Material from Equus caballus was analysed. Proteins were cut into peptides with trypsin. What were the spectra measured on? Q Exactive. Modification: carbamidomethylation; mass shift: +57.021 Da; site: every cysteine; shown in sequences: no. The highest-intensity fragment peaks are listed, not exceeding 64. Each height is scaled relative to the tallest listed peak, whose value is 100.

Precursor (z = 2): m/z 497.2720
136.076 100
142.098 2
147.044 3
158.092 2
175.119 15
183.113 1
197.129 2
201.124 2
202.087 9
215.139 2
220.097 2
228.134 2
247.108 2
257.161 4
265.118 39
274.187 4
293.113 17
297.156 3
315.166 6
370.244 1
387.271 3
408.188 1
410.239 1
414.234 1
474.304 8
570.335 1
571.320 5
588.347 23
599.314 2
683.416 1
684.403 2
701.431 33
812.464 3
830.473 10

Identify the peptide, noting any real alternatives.
YEINSLVR (99%)

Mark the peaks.
136.076 is imm(Y), 158.092 is y1-NH3, 175.119 is y1, 183.113 is internal SL-H2O, 201.124 is internal SL, 228.134 is internal IN, 257.161 is y2-NH3, 265.118 is a2, 274.187 is y2, 293.113 is b2, 297.156 is internal INS-H2O, 315.166 is internal INS, 370.244 is y3-NH3, 387.271 is y3, 414.234 is internal NSLV, 474.304 is y4, 570.335 is y5-H2O, 571.320 is y5-NH3, 588.347 is y5, 683.416 is y6-H2O, 684.403 is y6-NH3, 701.431 is y6, 812.464 is y7-H2O, 830.473 is y7

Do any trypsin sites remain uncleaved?
No.

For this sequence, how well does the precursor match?
The calculated m/z comes out at 497.2718, for an error of +0.4 ppm.

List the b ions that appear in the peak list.
b2.

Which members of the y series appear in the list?
y1, y2, y3, y4, y5, y6 and y7.